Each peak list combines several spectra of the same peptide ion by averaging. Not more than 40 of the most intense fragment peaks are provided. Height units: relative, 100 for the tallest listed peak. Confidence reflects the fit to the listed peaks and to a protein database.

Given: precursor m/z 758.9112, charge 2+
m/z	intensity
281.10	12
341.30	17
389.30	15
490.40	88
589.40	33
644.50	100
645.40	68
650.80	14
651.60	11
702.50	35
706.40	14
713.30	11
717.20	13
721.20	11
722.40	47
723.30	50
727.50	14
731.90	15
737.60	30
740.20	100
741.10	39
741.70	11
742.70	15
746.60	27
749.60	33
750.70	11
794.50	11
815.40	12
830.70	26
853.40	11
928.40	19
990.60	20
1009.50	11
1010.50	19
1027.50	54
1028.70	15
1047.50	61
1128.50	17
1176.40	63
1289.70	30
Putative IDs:
1. NIIEGC[Carbamidomethyl]GALVTTIR, probability 0.99
Modified residues: carbamidomethylation on C6; Calculated monoisotopic mass: 1515.8079 Da; Intensity explained: 47%; Source protein: DNA mismatch repair protein msh2 (msh2, O74773); Species: Schizosaccharomyces pombe
Ions assigned: 490.40 (y(4)); 1176.40 (y(11)); 1047.50 (y(10)); 1027.50 (b(10)); 702.50 (y(6)); 589.40 (y(5)); 749.60 (precursor-18^2); 1289.70 (y(12)); 830.70 (y(8)); 990.60 (y(9)); 928.40 (b(9)); 1010.50 (b(10)-17); 1128.50 (b(11)); 341.30 (b(3)); 1028.70 (b(10) isotope); 389.30 (y(3)); 815.40 (b(8)); 1009.50 (b(10)-18)

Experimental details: Origin (species): Schizosaccharomyces pombe. MS/MS fragmentation: CID. Expect fragment mass errors of up to 0.5 m/z.